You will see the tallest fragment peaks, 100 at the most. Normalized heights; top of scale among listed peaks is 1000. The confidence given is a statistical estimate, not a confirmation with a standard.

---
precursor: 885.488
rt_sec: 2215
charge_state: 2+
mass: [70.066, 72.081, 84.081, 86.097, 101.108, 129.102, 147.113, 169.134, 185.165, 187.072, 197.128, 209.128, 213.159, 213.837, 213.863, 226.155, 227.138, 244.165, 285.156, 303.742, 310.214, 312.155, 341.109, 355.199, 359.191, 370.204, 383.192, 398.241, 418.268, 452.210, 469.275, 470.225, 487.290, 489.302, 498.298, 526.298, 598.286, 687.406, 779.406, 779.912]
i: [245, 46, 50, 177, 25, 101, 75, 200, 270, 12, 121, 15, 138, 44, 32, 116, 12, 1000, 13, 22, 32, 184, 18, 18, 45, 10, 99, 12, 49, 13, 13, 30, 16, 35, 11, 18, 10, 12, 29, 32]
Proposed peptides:
1. IVPVDASQTATSLKDPK - 90%
Modifications: none
Chemical formula: C77H132N20O27
Calculated mass: 1768.9571 Da
Cleavages seen: 7 of 16
Protein: Lipoprotein (FTRO_0060640, A0A3F3HAB5)
Residues: 181-197
Organism: Fructobacillus tropaeoli
Peak assignments:
147.113: y(1)
244.165: y(2)
359.191: y(3)
487.290: y(4)
687.406: y(6)
779.406: y(15)^2
213.159: b(2)
310.214: b(3)
129.102: y(1)-18
226.155: y(2)-18
227.138: y(2)-17
469.275: y(4)-18
185.165: a(2)
169.134: int VP-28
187.072: int DA
197.128: int VP
312.155: int PVD
383.192: int PVDA
470.225: int PVDAS
598.286: int PVDASQ
70.066: imm(P)
72.081: imm(V)
84.081: imm(K-17)
86.097: imm(L/I)
101.108: imm(K)
779.912: y(15)^2+i

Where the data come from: The biological source of the sample is Fructobacillus tropaeoli. Sample details: strain: CRL 2034; material: cell-free extract; medium: MRSf; time: 24 h growth; extract: size-exclusion chromatography selenium peak fraction, trypsin digest. Digested with trypsin. Note that the data were acquired on Q Exactive HF with HCD fragmentation.